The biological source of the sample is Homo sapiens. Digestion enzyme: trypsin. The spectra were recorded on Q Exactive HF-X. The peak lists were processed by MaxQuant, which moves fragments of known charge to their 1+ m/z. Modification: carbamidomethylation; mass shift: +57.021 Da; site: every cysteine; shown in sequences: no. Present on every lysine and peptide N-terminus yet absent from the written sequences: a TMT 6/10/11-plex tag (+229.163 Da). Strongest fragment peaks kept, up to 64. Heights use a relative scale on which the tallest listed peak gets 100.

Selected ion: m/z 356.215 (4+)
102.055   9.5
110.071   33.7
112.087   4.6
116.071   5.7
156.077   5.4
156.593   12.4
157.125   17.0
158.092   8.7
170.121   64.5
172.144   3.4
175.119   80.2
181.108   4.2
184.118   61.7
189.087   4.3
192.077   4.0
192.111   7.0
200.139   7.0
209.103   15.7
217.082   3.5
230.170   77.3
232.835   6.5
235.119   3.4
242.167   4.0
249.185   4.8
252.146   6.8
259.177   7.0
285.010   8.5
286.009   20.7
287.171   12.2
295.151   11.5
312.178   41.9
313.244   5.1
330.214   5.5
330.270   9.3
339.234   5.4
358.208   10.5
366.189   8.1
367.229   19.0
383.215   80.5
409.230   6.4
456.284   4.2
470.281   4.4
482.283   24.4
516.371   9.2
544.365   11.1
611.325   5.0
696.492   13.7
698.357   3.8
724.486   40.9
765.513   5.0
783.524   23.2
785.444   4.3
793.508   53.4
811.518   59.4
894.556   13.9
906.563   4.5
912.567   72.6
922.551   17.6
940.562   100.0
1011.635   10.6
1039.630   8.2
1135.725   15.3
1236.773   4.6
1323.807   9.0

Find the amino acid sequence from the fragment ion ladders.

In neutral form, the 4+ precursor at m/z 356.215 has a mass of 1420.831 Da.

From a start of water plus a proton (19.018), the y ions read from the C-terminal end:
y1 175.119: +156.101 = R
y2 312.178: +137.059 = H
y3 383.215: +71.037 = A
y4 482.283: +99.068 = V
y5 611.325: +129.042 = E
y6 698.357: +87.032 = S
Last y -> MH+ (whole peptide): 723.48 = possibly H + K(+229.16), after taking off the terminal +229.16

Starting from a proton (1.007), the b series reads from the N-terminus:
b1 367.229: +366.222 = H with the terminal +229.16
b2 724.486: +357.257 = K(+229.16)
b3 811.518: +87.032 = S
b4 940.562: +129.044 = E
b5 1039.630: +99.068 = V
From the final b ion to the whole peptide (MH+ minus water): 364.20 = residues not identified by this step

It matches HKSEVAHR, which is 1420.830 Da by calculation.

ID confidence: 99%
Peak labels: immonium E (102.055); immonium H (110.071); immonium R-NH3 (112.087); y2++ (156.593); y1-NH3 (158.092); y1 (175.119); int(AH-CO) (181.108); b1++ (184.118); int(SE-CO) (189.087); y3++ (192.111); int(AH) (209.103); int(SE) (217.082); whole tag (230.170); b2+++ (242.167); y2-NH3 (295.151); y2 (312.178); a1 (339.234); y3-NH3 (366.189); b1 (367.229); y3 (383.215); y4 (482.283); y5 (611.325); a2 (696.492); y6 (698.357); b2 (724.486); a3 (783.524); b3-H2O (793.508); b3 (811.518); a4 (912.567); b4-H2O (922.551); b4 (940.562); a5 (1011.635); b5 (1039.630)